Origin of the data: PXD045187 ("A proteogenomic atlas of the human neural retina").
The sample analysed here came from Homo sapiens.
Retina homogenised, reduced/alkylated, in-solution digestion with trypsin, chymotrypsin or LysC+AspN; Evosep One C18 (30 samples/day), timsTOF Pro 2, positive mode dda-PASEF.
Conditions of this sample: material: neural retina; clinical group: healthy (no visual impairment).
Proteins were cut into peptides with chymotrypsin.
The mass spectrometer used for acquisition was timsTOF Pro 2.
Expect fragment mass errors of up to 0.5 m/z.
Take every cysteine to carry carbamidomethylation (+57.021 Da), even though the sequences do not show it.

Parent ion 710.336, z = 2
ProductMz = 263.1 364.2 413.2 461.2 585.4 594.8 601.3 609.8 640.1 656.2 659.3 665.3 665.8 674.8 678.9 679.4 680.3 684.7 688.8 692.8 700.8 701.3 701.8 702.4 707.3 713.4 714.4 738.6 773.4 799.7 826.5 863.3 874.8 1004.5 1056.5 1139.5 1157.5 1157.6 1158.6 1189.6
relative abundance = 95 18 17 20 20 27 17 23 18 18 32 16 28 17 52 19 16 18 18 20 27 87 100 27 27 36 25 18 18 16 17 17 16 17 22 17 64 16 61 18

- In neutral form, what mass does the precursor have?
  First m/z − 1.00728, then × 2: 1418.657 Da.

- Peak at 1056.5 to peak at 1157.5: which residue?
  The observed gap, 101.0, agrees with the residue mass of threonine (T), 101.0.

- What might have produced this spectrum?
  AEIAKAELDDTPM[Oxidation] 0.99

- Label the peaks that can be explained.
  * 263.1 = y2
* 364.2 = y3
* 461.2 = y4-H2O
* 601.3 = y11-H2O++
* 674.8 = y12++
* 701.3 = prec-H2O++
* 707.3 = y6
* 713.4 = b7
* 826.5 = b8
* 1056.5 = b10
* 1139.5 = b11-H2O
* 1157.5 = b11

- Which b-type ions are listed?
  b7, b8, b10 and b11.

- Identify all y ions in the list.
  y2, y3, y6 and y12.

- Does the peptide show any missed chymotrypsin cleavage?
  Missed cleavages: 1; C-terminal to L8.